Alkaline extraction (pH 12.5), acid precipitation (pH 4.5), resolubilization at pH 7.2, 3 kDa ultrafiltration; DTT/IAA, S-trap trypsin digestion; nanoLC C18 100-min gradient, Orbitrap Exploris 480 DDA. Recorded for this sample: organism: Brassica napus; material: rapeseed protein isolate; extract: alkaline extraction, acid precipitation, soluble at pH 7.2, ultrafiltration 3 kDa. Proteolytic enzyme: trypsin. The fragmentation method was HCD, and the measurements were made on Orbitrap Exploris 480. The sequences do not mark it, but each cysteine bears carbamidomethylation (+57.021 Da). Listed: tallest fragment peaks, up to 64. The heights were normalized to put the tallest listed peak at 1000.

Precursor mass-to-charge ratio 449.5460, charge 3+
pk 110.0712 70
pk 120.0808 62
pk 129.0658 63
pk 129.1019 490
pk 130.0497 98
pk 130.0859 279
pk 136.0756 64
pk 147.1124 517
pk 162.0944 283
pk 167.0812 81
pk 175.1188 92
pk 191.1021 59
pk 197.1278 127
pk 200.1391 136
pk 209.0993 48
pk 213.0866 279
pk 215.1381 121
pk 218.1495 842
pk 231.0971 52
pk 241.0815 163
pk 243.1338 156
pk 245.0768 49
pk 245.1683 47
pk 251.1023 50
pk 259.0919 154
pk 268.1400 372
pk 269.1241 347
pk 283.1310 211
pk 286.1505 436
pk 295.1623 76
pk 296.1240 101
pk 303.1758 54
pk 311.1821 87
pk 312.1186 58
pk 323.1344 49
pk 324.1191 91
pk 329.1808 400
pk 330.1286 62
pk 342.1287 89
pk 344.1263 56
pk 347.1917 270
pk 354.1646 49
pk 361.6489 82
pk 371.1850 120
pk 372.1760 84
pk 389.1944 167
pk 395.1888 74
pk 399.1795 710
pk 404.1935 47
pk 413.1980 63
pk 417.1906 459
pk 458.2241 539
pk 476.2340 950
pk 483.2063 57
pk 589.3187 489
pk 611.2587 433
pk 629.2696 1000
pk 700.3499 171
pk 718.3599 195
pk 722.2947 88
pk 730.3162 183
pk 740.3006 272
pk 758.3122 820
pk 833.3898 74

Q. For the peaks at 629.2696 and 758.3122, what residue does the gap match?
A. They sit 129.0426 apart, and that matches glutamate (E) (residue mass 129.0426).

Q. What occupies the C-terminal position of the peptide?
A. K (lysine).

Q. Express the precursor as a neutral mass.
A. 1345.616 Da, found by subtracting 1.00728 from the m/z and multiplying the difference by 3.

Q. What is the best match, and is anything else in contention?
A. ERMPDELEEAK [99%]

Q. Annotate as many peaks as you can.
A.
y1 +K: 147.1124
y2 +A: 218.1495
y3 +E: 347.1917
y4 +E: 476.2340
y5 +L: 589.3187
y5^2: 295.1623
y6 +E: 718.3599
y7 +D: 833.3898
b2 +ER: 286.1505
b3 +M: 417.1906
b3^2: 209.0993
b5 +PD: 629.2696
b6 +E: 758.3122
y1-18: 129.1019
y1-17: 130.0859
y2-18: 200.1391
y3-18: 329.1808
y4-18: 458.2241
y6-18: 700.3499
b2-18: 268.1400
b2-17: 269.1241
b3-18: 399.1795
b5-18: 611.2587
b6-18: 740.3006
a3: 389.1944
a6: 730.3162
internal-PD: 213.0866
internal-EL-28: 215.1381
internal-EE-28: 231.0971
internal-EE-18: 241.0815
internal-EL: 243.1338
internal-DE: 245.0768
internal-EE: 259.0919
internal-EEA-18: 312.1186
internal-PDE-18: 324.1191
internal-EEA: 330.1286
internal-PDE: 342.1287
internal-MPD: 344.1263
internal-ELE-18: 354.1646
internal-ELE: 372.1760

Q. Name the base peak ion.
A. The ion b5 gives the peak at m/z 629.2696; it corresponds to the first 5 residues (ERMPD), charge 1+.

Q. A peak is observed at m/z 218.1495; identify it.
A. mz=218.1495; ion=y2; description=the last 2 residues (AK), charge 1+